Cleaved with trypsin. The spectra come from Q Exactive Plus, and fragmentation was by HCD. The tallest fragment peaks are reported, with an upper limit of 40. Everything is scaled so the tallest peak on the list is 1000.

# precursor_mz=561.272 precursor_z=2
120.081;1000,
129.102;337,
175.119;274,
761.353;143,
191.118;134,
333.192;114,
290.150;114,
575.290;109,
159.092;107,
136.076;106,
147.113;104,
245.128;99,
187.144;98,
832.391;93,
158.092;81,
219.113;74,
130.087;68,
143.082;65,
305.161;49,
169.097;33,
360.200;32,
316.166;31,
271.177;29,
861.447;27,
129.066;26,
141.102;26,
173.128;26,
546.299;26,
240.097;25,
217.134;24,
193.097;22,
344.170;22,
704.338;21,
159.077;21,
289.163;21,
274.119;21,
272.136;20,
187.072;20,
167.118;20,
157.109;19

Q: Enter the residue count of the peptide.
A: It has 11 residues.

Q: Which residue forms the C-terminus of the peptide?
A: Arginine (R).

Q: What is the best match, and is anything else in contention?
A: AAFAGESQANR
Posterior probability: 0.99
Not ruled out: none found

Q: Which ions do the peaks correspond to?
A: {"y1": 175.119, "y2": 289.163, "y3": 360.200, "y5": 575.290, "y6": 704.338, "y7": 761.353, "y8": 832.391, "b2": 143.082, "b3": 290.150, "y1-H2O": 157.109, "y1-NH3": 158.092, "b3-H2O": 272.136, "internal AG": 129.066, "internal GE-CO": 159.077, "internal GE": 187.072, "internal AF-CO": 191.118, "internal AF": 219.113, "imm F": 120.081}

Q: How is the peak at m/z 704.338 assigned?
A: The signal at m/z 704.338 corresponds to y6, namely the last 6 residues (ESQANR), charge 1+.

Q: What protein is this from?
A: Rubrerythrin (SAMN05216406_12316, A0A0S3AFT3, Nitrosomonas ureae), residues 14 to 24 (not unique: other genes encoding it, 2).

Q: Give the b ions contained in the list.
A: b2 and b3.

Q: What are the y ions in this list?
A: y1, y2, y3, y5, y6, y7 and y8.